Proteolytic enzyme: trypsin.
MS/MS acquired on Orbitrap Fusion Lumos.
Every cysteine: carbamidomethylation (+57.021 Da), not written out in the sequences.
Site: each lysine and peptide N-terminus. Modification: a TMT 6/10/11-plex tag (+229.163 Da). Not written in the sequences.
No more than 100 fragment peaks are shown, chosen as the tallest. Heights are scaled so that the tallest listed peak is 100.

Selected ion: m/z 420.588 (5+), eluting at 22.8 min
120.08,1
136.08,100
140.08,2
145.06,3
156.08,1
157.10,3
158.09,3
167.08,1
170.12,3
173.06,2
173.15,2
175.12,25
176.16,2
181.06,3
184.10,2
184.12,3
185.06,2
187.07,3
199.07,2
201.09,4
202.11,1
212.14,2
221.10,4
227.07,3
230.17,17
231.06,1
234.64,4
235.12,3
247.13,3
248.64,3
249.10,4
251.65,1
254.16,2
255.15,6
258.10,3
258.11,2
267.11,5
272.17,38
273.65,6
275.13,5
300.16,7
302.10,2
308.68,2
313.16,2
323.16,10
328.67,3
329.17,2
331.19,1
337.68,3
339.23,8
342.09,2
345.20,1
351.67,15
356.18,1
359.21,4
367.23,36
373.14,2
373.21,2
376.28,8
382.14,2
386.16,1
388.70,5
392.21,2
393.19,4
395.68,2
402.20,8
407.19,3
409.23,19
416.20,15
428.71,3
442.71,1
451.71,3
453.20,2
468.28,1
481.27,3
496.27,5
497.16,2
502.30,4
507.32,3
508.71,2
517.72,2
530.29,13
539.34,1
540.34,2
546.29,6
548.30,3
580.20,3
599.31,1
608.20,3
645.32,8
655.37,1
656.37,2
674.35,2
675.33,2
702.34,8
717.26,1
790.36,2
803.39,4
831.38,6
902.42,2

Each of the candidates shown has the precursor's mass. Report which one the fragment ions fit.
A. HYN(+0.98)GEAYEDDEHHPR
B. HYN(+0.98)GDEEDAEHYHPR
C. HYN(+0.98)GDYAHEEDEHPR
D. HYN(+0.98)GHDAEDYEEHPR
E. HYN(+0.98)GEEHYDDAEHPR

A

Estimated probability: 0.99
Fragment ions:
m/z 175.12: y1
m/z 272.17: y2
m/z 409.23: y3
m/z 546.29: y4
m/z 273.65: y4++
m/z 675.33: y5
m/z 790.36: y6
m/z 395.68: y6++
m/z 453.20: y7++
m/z 517.72: y8++
m/z 367.23: b1
m/z 184.12: b1++
m/z 530.29: b2
m/z 645.32: b3
m/z 323.16: b3++
m/z 702.34: b4
m/z 351.67: b4++
m/z 831.38: b5
m/z 416.20: b5++
m/z 902.42: b6
m/z 451.71: b6++
m/z 158.09: y1-NH3
m/z 254.16: y2-H2O
m/z 255.15: y2-NH3
m/z 392.21: y3-NH3
m/z 329.17: y5-H2O++
m/z 508.71: y8-H2O++
m/z 407.19: b5-H2O++
m/z 442.71: b6-H2O++
m/z 339.23: a1
m/z 502.30: a2
m/z 674.35: a4
m/z 803.39: a5
m/z 145.06: internal-N(+0.98)G-CO
m/z 173.06: internal-N(+0.98)G
m/z 187.07: internal-GE
m/z 201.09: internal-EA
m/z 231.06: internal-DD
m/z 235.12: internal-HP
m/z 247.13: internal-HH-CO
m/z 249.10: internal-EH-H2O
m/z 258.11: internal-GEA
m/z 267.11: internal-EH
m/z 275.13: internal-HH
m/z 302.10: internal-N(+0.98)GE
m/z 373.14: internal-N(+0.98)GEA
m/z 382.14: internal-DEH
m/z 497.16: internal-DDEH
m/z 136.08: imm Y
m/z 230.17: tag ion